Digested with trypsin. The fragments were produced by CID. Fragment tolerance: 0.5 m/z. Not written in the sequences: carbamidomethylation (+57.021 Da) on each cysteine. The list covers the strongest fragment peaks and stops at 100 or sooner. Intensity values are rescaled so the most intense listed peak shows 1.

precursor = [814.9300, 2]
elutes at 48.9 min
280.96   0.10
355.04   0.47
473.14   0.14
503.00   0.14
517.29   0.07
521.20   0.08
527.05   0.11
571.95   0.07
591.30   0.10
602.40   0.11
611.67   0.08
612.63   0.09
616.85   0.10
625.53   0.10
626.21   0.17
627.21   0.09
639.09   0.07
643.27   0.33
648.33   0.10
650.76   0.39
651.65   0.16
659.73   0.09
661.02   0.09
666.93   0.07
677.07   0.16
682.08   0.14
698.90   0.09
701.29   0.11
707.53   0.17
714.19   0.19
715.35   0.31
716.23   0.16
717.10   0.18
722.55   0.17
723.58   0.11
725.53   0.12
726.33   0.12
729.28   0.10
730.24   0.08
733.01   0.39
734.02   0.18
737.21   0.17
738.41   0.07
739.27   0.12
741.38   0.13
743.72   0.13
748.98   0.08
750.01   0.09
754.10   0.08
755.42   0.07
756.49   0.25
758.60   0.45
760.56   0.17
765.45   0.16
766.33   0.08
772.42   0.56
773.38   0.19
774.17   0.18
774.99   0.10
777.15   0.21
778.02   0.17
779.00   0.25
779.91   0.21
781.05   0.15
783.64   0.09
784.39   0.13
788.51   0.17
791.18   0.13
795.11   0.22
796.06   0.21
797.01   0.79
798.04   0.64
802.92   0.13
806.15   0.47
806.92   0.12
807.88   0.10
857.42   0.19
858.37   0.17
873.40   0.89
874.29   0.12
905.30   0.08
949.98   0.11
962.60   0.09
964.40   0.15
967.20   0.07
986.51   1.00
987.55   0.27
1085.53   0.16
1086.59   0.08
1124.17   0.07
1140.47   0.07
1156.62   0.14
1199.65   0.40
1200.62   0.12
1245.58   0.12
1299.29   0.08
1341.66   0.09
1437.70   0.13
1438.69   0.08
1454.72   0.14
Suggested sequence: MGQINVLTGNQGQIR
Reliability: near certain
Modified residues: none
Chemical formula: C67H117N23O22S
Theoretical neutral mass: 1627.8464 Da
Precursor mass error: -0.6 ppm
Matched intensity: 36%
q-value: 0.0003
Order not shown by the fragments: M1-I4, N10-Q11, G12-Q13
Assignments: y(4) = 473.14 | b(6)-NH3 = 626.21 | b(6)-NH3 isotope = 627.21 | b(6) = 643.27 | y(6) = 715.35 | y(6) isotope = 716.23 | y(7)-NH3 = 755.42 | b(7) = 756.49 | y(7) = 772.42 | y(7) isotope = 773.38 | parent-H2O++ = 806.15 | b(8) = 857.42 | y(8) = 873.40 | y(8) isotope = 874.29 | y(9) = 986.51 | y(9) isotope = 987.55 | y(10) = 1085.53 | y(10) isotope = 1086.59 | b(11) = 1156.62 | y(11) = 1199.65 | y(11) isotope = 1200.62 | b(13) = 1341.66 | b(14)-NH3 = 1437.70 | b(14)-NH3 isotope = 1438.69 | b(14) = 1454.72